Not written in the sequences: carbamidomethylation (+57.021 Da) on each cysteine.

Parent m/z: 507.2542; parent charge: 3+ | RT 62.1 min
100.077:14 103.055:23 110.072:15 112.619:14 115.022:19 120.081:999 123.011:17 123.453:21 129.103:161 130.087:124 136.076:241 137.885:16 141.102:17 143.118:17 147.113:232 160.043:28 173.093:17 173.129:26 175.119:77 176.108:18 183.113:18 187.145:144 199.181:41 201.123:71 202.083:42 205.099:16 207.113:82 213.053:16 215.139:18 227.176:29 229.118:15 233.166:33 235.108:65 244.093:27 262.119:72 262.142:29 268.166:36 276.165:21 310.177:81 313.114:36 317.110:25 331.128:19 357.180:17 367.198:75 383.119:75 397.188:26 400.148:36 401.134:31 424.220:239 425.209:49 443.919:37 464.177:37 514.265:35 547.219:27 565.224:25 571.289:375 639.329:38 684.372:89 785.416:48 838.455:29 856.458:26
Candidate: FSNDTVATLFGGYK
Confidence: 0.99
Molecular formula: C70H102N16O22 | Calculated monoisotopic mass: 1518.7355 Da | Precursor mass error: +3.5 ppm | Matched intensity: 80% | Protein: ABC3 transporter permease C-terminal domain-containing protein (HMPREF9195_02080, A0AA87NKJ6) | Position in protein: 454-467 | Residues the ladder does not order: F1-S2, N3-D4
Peak labels: 120.081 [imm(F)], 129.103 [y1-H2O], 130.087 [y1-NH3], 136.076 [imm(Y)], 147.113 [y1], 173.093 [internal AT], 173.129 [internal TV-CO], 183.113 [internal TV-H2O], 187.145 [internal TL-CO], 201.123 [internal TV], 202.083 [internal SN], 205.099 [internal FG], 207.113 [a2], 215.139 [internal TL], 235.108 [b2], 262.119 [internal FGG], 310.177 [y2], 313.114 [internal NDT-H2O], 317.110 [internal SND], 331.128 [internal NDT], 367.198 [y3], 424.220 [y4], 464.177 [b4], 547.219 [b5-H2O], 565.224 [b5], 571.289 [y5], 684.372 [y6], 785.416 [y7], 838.455 [y8-H2O], 856.458 [y8]

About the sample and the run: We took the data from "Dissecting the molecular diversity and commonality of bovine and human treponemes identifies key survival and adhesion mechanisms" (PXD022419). Sample conditions: material: cell pellet. The digestion used trypsin. Run on Q Exactive.